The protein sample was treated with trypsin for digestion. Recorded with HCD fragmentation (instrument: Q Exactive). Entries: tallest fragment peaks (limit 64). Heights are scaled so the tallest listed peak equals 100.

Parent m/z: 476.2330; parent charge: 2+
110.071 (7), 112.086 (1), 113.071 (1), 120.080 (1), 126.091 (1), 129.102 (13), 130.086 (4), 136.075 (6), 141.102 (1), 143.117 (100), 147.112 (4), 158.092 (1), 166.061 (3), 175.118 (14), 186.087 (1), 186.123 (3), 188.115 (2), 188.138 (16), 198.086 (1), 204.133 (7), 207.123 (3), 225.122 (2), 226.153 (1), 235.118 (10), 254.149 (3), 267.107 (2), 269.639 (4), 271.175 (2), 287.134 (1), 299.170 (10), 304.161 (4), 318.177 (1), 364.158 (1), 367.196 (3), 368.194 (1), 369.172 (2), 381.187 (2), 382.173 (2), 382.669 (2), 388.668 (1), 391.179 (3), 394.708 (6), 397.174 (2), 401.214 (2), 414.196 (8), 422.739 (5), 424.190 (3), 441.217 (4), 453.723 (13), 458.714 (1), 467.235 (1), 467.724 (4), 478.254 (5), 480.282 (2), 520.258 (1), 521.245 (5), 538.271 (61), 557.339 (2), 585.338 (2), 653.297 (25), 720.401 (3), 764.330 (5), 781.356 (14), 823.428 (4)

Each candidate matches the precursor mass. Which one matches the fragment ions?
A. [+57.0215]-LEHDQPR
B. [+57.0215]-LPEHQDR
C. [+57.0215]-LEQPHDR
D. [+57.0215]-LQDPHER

It's D: [+57.0215]-LQDPHER.

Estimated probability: 90%
Annotated peaks:
* 175.118 = y1
* 304.161 = y2
* 441.217 = y3
* 538.271 = y4
* 269.639 = y4²⁺
* 653.297 = y5
* 781.356 = y6
* 391.179 = y6²⁺
* 299.170 = b2
* 414.196 = b3
* 158.092 = y1-NH3
* 287.134 = y2-NH3
* 424.190 = y3-NH3
* 520.258 = y4-H2O
* 521.245 = y4-NH3
* 764.330 = y6-NH3
* 382.173 = y6-H2O²⁺
* 382.669 = y6-NH3²⁺
* 397.174 = b3-NH3
* 143.117 = a1
* 271.175 = a2
* 467.724 = parent-NH3²⁺
* 207.123 = internal-PH-CO
* 235.118 = internal-PH
* 267.107 = internal-HE
* 364.158 = internal-PHE
* 110.071 = immonium H
* 112.086 = immonium R-NH3